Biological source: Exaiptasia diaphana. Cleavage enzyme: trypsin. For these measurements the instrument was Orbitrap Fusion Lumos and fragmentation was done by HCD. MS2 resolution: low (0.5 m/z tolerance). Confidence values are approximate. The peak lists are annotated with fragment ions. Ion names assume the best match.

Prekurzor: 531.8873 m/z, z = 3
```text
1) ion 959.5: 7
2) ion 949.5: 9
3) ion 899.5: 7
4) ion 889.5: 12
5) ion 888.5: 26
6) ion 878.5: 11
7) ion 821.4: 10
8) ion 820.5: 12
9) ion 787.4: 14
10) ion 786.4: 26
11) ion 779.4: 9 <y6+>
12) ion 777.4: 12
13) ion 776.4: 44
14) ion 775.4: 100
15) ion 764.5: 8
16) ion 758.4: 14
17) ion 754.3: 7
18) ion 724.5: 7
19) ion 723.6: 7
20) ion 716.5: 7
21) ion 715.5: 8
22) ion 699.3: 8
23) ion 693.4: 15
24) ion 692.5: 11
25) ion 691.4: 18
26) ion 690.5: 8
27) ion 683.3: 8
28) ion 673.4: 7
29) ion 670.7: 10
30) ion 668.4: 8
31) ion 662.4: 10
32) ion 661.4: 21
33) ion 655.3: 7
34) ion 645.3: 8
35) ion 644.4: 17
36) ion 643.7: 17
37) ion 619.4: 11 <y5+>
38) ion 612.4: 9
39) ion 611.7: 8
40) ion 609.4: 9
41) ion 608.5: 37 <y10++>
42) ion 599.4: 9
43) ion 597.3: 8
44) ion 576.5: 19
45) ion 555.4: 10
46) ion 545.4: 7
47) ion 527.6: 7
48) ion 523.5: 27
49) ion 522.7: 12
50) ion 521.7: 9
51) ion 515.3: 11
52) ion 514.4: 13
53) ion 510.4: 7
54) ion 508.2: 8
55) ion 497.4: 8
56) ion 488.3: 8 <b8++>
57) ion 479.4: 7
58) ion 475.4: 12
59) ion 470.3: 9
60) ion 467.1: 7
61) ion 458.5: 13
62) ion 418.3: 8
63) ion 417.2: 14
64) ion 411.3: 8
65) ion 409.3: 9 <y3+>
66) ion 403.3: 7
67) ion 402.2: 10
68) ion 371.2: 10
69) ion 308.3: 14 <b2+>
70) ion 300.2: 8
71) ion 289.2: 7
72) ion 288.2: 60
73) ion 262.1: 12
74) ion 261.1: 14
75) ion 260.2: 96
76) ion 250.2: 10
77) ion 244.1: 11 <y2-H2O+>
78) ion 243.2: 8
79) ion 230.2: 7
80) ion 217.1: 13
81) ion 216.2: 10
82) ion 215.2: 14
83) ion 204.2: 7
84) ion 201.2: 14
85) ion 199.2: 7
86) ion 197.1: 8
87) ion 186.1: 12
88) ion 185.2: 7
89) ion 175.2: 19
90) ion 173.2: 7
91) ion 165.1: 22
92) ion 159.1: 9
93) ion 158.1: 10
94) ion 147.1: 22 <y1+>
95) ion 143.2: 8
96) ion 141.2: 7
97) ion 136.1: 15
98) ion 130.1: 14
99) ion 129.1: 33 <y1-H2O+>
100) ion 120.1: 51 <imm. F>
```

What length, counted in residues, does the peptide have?
Residues: 13.

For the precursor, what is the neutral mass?
Mass (neutral) 1592.640 Da, computed as (m/z − 1.00728) × 3.

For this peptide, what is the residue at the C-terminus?
K, lysine.

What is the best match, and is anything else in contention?
FC[Carbamidomethyl]APSDHC[Carbamidomethyl]PIM[Oxidation]DK
ID confidence: 99%

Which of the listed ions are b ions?
b2 and b8.

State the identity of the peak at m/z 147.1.
The peak at m/z 147.1 is y1+: the last residue (K), charge 1+.